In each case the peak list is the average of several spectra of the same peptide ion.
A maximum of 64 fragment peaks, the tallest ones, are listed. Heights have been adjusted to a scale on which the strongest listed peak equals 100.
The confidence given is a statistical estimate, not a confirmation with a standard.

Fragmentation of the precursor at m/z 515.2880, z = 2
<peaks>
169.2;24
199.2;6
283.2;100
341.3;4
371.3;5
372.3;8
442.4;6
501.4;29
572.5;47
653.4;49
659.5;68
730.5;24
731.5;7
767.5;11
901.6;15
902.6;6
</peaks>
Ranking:
1. QGNASAAAIVK [0.99]
Modifications: none; Elemental formula: C43H76N14O15; Bond coverage: 5 of 10
Ion assignments: 169.2 [b2-NH3], 283.2 [b3-NH3], 341.3 [y3-H2O], 371.3 [b4], 442.4 [y10-H2O^2+], 501.4 [y5], 572.5 [y6], 653.4 [b8-H2O], 659.5 [y7], 730.5 [y8], 731.5 [y8 isotope], 767.5 [b9-NH3], 901.6 [y10], 902.6 [y10 isotope]

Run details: The sample analysed here came from Zea mays. Fragmentation: HCD. Fragments were measured at unit resolution, so match them within 0.5 m/z.